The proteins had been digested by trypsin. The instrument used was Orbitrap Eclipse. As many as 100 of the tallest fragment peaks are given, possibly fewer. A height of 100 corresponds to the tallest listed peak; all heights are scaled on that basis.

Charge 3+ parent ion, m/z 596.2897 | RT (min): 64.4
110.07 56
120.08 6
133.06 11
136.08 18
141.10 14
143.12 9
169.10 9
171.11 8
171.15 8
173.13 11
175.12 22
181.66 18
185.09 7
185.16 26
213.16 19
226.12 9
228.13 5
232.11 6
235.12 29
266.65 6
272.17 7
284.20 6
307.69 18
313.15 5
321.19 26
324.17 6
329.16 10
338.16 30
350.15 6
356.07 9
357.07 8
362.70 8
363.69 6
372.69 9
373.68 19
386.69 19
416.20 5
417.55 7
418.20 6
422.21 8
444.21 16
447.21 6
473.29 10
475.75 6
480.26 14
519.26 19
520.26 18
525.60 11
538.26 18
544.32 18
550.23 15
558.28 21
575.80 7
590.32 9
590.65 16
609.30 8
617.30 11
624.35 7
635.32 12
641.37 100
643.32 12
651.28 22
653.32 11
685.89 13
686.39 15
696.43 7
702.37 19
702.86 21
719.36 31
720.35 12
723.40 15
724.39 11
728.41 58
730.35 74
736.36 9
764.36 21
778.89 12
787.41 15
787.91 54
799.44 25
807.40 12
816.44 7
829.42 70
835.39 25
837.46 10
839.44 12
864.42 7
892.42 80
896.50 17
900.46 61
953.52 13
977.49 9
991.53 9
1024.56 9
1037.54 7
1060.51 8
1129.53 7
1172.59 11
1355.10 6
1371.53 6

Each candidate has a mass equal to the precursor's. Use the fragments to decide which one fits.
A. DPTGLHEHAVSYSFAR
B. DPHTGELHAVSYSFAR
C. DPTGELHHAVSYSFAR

It is B, DPHTGELHAVSYSFAR. b and y ions matched: 8 for A, 11 for B and 8 for C.

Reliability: confident, 99%
Matched peaks: 730.35 -> y6+; 829.42 -> y7+; 900.46 -> y8+; 110.07 -> imm(H); 719.36 -> y13++; 175.12 -> y1+; 519.26 -> y9++; 136.08 -> imm(Y); 520.26 -> b10-H2O++; 444.21 -> b8++; 480.26 -> y4+; 643.32 -> y5+; 635.32 -> int(PHTGEL); 778.89 -> y14-H2O++; 185.09 -> a2+; 575.80 -> y10++; 350.15 -> b3+; 120.08 -> imm(F); 313.15 -> y5-H2O++
Further peaks fit a co-eluting peptide: DRYDTIAGPASPAANLR, 3+, precursor 596.64. Ions: 473.29 -> y4+; 544.32 -> y5+; 550.23 -> b4+; 641.37 -> y6+; 651.28 -> b5+; 728.41 -> y7+; 764.36 -> b6+; 799.44 -> y8+; 835.39 -> b7+; 892.42 -> b8+; 896.50 -> y9+; 953.52 -> y10+; 1024.56 -> y11+; 1060.51 -> b10+